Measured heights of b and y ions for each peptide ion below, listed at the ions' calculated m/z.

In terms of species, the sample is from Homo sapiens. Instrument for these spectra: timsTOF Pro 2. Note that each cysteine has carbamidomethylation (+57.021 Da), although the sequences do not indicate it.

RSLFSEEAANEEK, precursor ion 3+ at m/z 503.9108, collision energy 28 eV
357.224 74 b3
504.293 100 b4
519.241 38 y4
590.278 41 y5
591.325 65 b5
661.315 63 y6
720.367 58 b6
790.358 41 y7
849.410 66 b7
919.400 57 y8
920.447 42 b8
1006.432 50 y9

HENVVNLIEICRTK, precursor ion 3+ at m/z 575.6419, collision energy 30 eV
267.109 17 b2
290.148 26 b5(2+)
339.192 37 y5(2+)
347.169 32 b6(2+)
403.711 25 b7(2+)
403.713 24 y6(2+)
460.253 30 b8(2+)
460.255 23 y7(2+)
480.220 60 b4
516.797 24 y8(2+)
564.292 19 y4
573.819 25 y9(2+)
579.289 16 b5
623.353 22 y10(2+)
661.332 21 b11(2+)
672.887 17 y11(2+)
677.376 21 y5
693.331 35 b6
729.909 31 y12(2+)
789.906 24 b13(2+)
794.430 31 y13(2+)
806.416 100 b7
806.419 86 y6
919.500 25 b8
919.503 18 y7
1032.587 20 y8
1048.542 24 b9
1146.630 15 y9
1245.698 5 y10

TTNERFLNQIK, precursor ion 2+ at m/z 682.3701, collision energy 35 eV
260.197 82 y2
502.298 59 y4
602.289 100 b5
749.358 93 b6
762.451 28 y6
862.442 68 b7
976.485 69 b8
1104.543 41 b9
1161.637 40 y9
1217.627 59 b10

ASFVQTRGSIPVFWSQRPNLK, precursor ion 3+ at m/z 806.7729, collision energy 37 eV
260.197 99 y2
471.293 65 y4
514.785 100 y8(2+)
533.272 64 b5
572.809 69 b11(2+)
588.320 71 y9(2+)
622.343 96 b12(2+)
627.394 28 y5
686.380 69 y11(2+)
695.878 6 b13(2+)
755.452 53 y6
786.438 98 y13(2+)
790.421 50 b7
842.484 96 y7
847.442 95 b8
893.000 44 y15(2+)
934.474 51 b9
1007.553 27 y17(2+)
1028.564 61 y8
1047.558 73 b10
1057.087 72 y18(2+)
1080.061 61 b19(2+)
1130.621 57 y19(2+)
1136.603 46 b20(2+)
1144.611 20 b11
1175.632 51 y9
1243.679 24 b12
1274.700 63 y10
1390.748 26 b13